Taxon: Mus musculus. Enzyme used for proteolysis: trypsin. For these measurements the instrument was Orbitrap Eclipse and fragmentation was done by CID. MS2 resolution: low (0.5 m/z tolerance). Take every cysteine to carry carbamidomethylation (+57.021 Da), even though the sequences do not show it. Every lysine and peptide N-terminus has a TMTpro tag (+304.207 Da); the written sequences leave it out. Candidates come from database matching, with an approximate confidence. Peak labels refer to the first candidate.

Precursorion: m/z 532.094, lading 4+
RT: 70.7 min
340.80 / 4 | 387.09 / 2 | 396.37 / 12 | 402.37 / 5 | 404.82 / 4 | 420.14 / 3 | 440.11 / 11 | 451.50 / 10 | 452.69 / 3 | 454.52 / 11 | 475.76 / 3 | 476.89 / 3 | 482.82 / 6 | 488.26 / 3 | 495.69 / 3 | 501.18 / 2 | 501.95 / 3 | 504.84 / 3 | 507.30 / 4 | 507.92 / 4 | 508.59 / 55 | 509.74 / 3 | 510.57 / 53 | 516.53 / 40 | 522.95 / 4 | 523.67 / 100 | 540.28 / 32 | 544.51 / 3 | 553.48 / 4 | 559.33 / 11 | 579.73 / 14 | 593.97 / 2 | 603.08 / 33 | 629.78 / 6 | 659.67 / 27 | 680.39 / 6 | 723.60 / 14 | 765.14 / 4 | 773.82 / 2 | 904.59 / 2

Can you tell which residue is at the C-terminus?
The residue is lysine (K).

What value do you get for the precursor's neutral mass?
2124.347 Da, obtained as 4 × (m/z − 1.00728).

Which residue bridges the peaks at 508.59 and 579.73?
The separation is 71.14, consistent with alanine (A) at residue mass 71.04.

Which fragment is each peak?
  451.50 y1+
  508.59 y2+
  579.73 y3+
  454.52 b3++
  603.08 b6++
  723.60 b8++
  659.67 y10++ or b7++
  452.69 y1+ 13C
  509.74 y2+ 13C

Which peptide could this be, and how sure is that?
AKVPTVLQTAGK
Chance of being right: 98%
Alternatives: none found